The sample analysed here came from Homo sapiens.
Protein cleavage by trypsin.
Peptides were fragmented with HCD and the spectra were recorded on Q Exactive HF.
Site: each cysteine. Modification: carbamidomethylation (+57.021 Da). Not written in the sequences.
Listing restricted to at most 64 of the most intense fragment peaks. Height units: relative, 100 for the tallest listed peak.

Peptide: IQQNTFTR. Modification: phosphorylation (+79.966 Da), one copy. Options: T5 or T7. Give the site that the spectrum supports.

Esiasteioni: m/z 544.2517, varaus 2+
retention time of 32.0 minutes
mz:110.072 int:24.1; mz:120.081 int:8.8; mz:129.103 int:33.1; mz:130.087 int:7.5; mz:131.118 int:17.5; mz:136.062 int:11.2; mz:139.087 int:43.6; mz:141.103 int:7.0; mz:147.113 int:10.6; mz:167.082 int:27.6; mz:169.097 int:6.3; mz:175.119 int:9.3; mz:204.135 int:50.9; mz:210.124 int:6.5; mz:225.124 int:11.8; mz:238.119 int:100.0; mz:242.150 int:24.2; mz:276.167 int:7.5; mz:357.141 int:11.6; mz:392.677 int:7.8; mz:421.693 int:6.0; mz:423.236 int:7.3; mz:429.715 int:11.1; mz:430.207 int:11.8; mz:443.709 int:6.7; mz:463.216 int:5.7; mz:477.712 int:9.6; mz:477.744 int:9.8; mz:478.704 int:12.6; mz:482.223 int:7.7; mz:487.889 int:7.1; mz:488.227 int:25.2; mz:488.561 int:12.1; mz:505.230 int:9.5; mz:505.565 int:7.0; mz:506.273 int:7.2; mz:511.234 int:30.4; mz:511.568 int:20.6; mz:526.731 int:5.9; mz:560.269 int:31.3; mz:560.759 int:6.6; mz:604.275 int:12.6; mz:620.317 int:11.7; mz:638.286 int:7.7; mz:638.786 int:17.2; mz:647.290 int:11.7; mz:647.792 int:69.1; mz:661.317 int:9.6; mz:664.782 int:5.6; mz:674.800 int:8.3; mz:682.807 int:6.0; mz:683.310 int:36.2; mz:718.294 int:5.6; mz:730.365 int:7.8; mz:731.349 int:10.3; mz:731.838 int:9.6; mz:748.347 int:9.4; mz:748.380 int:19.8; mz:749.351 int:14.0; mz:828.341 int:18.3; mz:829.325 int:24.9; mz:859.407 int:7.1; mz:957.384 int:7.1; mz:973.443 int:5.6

The position is T5, as in IQQNT[Phospho]FTR. With the modification on T5 there is a fit to y2 at 276.167 and y3 at 423.236; with it on T7 there is not.

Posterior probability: 98%
Peak labels: y1 = 175.119 | y2 = 276.167 | y3 = 423.236 | y5 = 718.294 | b2 = 242.150 | y4-H3PO4 = 506.273 | y5-H3PO4 = 620.317 | y6-H3PO4 = 748.380 | y6-H2O = 828.341 | y6-NH3 = 829.325 | y7-NH3 = 957.384 | y7-H2O^2 = 478.704 | b2-NH3 = 225.124 | imm(F) = 120.081